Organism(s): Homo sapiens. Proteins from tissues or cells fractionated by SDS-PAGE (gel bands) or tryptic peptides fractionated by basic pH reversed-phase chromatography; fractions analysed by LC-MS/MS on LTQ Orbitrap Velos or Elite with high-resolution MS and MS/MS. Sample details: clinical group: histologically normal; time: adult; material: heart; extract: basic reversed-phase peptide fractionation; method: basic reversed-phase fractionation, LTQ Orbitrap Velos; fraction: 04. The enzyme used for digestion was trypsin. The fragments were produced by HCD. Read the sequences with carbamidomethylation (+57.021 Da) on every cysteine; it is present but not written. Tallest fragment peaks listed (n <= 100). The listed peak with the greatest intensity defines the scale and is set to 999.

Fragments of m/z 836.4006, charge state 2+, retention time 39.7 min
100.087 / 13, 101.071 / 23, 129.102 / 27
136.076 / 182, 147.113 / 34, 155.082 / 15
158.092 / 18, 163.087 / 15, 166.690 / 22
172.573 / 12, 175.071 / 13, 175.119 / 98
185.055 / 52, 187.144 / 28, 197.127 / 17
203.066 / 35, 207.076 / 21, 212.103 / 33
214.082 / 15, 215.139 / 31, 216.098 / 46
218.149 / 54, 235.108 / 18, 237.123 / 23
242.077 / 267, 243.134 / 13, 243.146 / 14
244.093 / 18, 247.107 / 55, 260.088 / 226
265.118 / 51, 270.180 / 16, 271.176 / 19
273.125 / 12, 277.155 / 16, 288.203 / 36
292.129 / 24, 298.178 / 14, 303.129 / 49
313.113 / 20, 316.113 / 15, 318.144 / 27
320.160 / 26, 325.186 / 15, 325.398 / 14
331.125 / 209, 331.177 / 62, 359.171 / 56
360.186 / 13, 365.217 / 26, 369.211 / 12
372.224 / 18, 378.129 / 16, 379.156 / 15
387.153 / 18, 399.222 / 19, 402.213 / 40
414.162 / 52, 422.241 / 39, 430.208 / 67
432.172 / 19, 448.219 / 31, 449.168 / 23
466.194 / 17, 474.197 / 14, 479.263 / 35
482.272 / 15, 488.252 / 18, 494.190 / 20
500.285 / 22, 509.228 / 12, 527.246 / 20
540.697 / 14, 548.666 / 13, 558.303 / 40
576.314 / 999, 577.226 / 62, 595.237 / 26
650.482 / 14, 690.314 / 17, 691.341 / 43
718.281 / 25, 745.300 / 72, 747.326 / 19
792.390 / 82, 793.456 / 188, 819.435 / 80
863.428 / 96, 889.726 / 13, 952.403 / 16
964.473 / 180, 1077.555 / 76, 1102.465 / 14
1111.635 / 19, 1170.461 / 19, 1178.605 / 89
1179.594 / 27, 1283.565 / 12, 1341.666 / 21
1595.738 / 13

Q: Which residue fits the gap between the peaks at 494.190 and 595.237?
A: The gap amounts to 101.047; the matching residue is threonine (T) at residue mass 101.048.

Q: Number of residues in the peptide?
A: Residue count: 17.

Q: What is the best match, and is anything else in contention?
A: {"DSGAYTLTATN[+0.9840]PGGFAK": "99%"}

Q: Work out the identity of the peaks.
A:
* 129.102 = y(1)-H2O
* 136.076 = imm. Y
* 147.113 = y(1)
* 155.082 = int(PG)
* 175.071 = a(2)
* 185.055 = b(2)-H2O
* 187.144 = int(TL-CO)
* 197.127 = int(TL-H2O)
* 203.066 = b(2)
* 212.103 = int(PGG)
* 215.139 = int(TL)
* 216.098 = int(SGA)
* 218.149 = y(2)
* 235.108 = int(AY)
* 237.123 = int(YT-CO)
* 242.077 = b(3)-H2O
* 247.107 = int(YT-H2O)
* 260.088 = b(3)
* 265.118 = int(YT)
* 292.129 = int(GAY)
* 303.129 = a(4)
* 313.113 = b(4)-H2O
* 331.125 = b(4)
* 359.171 = int(PGGF)
* 365.217 = y(3)
* 422.241 = y(4)
* 430.208 = int(PGGFA)
* 466.194 = a(5)
* 479.263 = y(5)
* 494.190 = b(5)
* 576.314 = y(6)
* 577.226 = b(6)-H2O
* 595.237 = b(6)
* 690.314 = b(7)-H2O
* 691.341 = y(7)
* 792.390 = y(8)
* 863.428 = y(9)
* 964.473 = y(10)
* 1077.555 = y(11)
* 1178.605 = y(12)
* 1341.666 = y(13)

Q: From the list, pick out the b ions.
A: b2, b3, b4, b5 and b6.

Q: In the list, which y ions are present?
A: y1, y2, y3, y4, y5, y6, y7, y8, y9, y10, y11, y12 and y13.

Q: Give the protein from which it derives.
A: Titin (TTN, Q8WZ42), residues 22455 to 22471.